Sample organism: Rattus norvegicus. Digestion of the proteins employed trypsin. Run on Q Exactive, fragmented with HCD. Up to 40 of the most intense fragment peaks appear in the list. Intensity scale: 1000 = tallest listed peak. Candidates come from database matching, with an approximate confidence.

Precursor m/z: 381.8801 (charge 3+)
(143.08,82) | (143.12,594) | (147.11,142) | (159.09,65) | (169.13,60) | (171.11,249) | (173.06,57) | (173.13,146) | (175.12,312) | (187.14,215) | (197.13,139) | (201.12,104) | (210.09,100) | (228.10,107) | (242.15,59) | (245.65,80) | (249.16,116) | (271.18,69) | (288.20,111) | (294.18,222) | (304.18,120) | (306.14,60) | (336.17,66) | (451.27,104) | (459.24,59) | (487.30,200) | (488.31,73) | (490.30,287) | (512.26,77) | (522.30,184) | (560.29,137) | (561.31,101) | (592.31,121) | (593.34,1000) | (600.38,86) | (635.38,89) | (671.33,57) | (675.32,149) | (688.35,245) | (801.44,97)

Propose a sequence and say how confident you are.
AAVTIQTHFR, almost certain

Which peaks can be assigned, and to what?
175.12 = y1; 459.24 = y3; 560.29 = y4; 688.35 = y5; 801.44 = y6; 143.08 = b2; 242.15 = b3; 304.18 = y2-H2O; 671.33 = y5-NH3; 336.17 = y5-NH3^2

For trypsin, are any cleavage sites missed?
There are none.

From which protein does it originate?
Assembly factor for spindle microtubules (Aspm, D3ZZQ1), residues 1589 to 1598; the same sequence is also encoded elsewhere (other genes: 1).